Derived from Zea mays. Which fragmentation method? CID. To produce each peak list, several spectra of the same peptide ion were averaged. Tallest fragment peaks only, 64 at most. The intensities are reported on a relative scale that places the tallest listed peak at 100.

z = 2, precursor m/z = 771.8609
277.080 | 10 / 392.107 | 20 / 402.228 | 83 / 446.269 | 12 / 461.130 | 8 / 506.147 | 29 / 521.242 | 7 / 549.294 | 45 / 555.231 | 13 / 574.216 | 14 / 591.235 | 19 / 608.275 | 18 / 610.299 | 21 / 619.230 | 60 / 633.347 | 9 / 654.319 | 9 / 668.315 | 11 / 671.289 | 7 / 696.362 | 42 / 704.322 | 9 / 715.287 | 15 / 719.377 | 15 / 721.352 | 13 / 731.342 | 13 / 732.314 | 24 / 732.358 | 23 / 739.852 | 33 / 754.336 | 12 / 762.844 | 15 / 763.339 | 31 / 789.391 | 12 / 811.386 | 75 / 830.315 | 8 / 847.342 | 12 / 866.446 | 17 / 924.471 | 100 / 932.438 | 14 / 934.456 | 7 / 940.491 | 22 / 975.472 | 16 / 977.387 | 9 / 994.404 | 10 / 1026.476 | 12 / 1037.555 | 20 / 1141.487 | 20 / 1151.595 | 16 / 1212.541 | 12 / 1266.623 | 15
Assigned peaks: [(277.080, "b2"), (392.107, "b3"), (402.228, "y4"), (506.147, "b4"), (549.294, "y5"), (555.231, "b5-64"), (591.235, "a5"), (619.230, "b5"), (668.315, "b6-64"), (696.362, "y6"), (704.322, "a6"), (715.287, "b6-17"), (732.314, "b6"), (739.852, "parent-64^2"), (762.844, "parent-18^2"), (763.339, "parent-17^2"), (811.386, "y7"), (830.315, "b7-17"), (847.342, "b7"), (924.471, "y8"), (977.387, "b8-17"), (994.404, "b8"), (1037.555, "y9"), (1151.595, "y10"), (1266.623, "y11")]
Top candidate: M[Oxidation]EDNLLDFFPSAK
Confidence: confident
PTMs: oxidation on M1
Calculated mass: 1541.7072 Da
Intensity explained: 70%